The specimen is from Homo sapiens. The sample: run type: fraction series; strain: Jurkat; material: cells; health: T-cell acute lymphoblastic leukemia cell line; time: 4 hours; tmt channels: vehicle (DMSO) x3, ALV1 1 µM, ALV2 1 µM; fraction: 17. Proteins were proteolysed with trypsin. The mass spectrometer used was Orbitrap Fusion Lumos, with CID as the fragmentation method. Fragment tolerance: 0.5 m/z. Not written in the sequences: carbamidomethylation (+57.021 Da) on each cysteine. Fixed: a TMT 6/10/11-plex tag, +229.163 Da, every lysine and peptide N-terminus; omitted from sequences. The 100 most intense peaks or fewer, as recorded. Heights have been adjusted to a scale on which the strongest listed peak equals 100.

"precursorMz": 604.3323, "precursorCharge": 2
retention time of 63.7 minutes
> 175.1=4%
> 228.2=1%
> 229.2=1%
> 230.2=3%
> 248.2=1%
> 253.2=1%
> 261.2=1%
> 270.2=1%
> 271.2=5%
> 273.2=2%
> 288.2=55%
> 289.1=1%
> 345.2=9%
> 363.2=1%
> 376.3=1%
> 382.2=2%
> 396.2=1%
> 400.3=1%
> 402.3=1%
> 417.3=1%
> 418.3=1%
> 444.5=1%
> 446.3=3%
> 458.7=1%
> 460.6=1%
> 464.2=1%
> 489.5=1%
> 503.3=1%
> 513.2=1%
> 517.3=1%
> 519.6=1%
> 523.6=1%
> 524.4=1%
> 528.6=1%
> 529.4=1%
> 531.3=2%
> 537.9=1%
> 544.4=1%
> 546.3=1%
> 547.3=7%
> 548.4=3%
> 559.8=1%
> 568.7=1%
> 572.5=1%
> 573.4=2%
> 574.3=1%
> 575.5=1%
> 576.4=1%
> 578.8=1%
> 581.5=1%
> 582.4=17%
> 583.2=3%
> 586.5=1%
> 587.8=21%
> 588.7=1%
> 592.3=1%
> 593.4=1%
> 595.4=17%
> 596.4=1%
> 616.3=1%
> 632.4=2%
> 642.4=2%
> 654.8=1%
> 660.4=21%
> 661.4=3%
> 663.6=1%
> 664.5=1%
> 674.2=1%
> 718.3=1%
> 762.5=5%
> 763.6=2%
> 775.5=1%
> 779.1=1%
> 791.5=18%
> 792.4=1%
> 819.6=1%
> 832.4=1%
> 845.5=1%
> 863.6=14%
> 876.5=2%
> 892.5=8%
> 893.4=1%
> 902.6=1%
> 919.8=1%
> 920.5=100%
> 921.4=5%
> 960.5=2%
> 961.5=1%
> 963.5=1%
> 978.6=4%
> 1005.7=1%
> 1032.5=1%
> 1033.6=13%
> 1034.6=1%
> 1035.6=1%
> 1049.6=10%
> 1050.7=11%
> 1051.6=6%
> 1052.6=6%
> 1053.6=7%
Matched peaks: [(175.1, "y1"), (271.2, "y2-NH3"), (288.2, "y2"), (345.2, "b1"), (446.3, "b2"), (531.3, "y4-NH3"), (547.3, "b3"), (595.4, "p-H2O²⁺"), (642.4, "b4-H2O"), (660.4, "b4"), (762.5, "y6"), (763.6, "y6 M+1"), (791.5, "b5"), (792.4, "b5 M+1"), (863.6, "y7"), (892.5, "a6"), (920.5, "b6"), (921.4, "b6 M+1"), (1033.6, "b7"), (1034.6, "b7 M+1")]
Peptide candidates:
- DTTIMELR, very strong, 99%
Modifications: only the fixed ones; Monoisotopic mass: 1206.6481 Da; Error: +1.6 ppm; Organism: Homo sapiens; Precursor neutral mass: 1206.650 Da; Residues the ladder does not order: none